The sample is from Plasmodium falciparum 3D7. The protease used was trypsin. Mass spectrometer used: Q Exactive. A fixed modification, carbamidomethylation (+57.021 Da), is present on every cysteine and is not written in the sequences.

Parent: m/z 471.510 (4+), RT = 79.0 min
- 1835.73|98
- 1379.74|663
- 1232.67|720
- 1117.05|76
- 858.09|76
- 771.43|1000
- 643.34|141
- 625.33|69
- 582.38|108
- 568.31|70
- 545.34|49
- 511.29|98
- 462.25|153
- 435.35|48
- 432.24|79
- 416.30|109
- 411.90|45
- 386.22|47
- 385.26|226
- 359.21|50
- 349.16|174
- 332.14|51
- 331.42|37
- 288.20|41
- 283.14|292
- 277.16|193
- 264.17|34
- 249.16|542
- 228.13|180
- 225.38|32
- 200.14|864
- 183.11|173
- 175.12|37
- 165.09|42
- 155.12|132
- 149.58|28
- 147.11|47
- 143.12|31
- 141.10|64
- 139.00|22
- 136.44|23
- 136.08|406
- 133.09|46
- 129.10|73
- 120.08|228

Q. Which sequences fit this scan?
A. NILYFPNHLPEELRK
Posterior probability: 99%

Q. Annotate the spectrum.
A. 129.10 y1-H2O, 136.08 Imm-Y, 147.11 y1, 200.14 a2, 228.13 b2, 249.16 int. LY-CO, 264.17 y4-H2O^2, 277.16 int. LY, 349.16 int. PNH, 386.22 y6^2, 416.30 y3, 462.25 int. PNHL, 511.29 y8^2, 545.34 y4, 568.31 y9^2, 625.33 int. PEELR, 771.43 y6, 1232.67 y10, 1379.74 y11

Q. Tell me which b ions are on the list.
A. b2.